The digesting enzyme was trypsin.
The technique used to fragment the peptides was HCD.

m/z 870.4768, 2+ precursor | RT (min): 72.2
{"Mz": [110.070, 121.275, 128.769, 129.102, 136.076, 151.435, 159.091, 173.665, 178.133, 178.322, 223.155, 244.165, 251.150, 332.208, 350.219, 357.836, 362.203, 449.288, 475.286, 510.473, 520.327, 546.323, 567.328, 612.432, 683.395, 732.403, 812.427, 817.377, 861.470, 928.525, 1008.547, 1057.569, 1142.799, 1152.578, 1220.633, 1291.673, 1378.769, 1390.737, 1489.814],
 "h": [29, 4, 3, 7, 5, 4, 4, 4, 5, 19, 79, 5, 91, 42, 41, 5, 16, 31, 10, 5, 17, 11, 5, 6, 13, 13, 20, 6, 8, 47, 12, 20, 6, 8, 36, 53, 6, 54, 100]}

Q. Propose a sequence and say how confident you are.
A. HIVVAYEPVWAIGTGK (99%)

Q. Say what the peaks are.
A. 110.07 -> imm H | 129.10 -> y1-H2O | 136.08 -> imm Y | 159.09 -> imm W | 223.16 -> a2 | 251.15 -> b2 | 332.21 -> b3-H2O | 350.22 -> b3 | 362.20 -> y4 | 449.29 -> b4 | 475.29 -> y5 | 520.33 -> b5 | 546.32 -> y6 | 567.33 -> internal PVWAI | 683.40 -> b6 | 732.40 -> y7 | 812.43 -> b7 | 861.47 -> parent-H2O²⁺ | 928.53 -> y9 | 1008.55 -> b9 | 1057.57 -> y10 | 1220.63 -> y11 | 1291.67 -> y12 | 1378.77 -> b12 | 1390.74 -> y13 | 1489.81 -> y14

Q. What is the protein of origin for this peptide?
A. Triosephosphate isomerase (AAT19DRAFT_9300, A0A2T0A1U1, Rhodotorula toruloides), residues 161 to 176 (shared; other genes: 4).

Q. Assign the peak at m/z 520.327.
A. For m/z 520.327, the assignment is b5: the first 5 residues (HIVVA), charge 1+.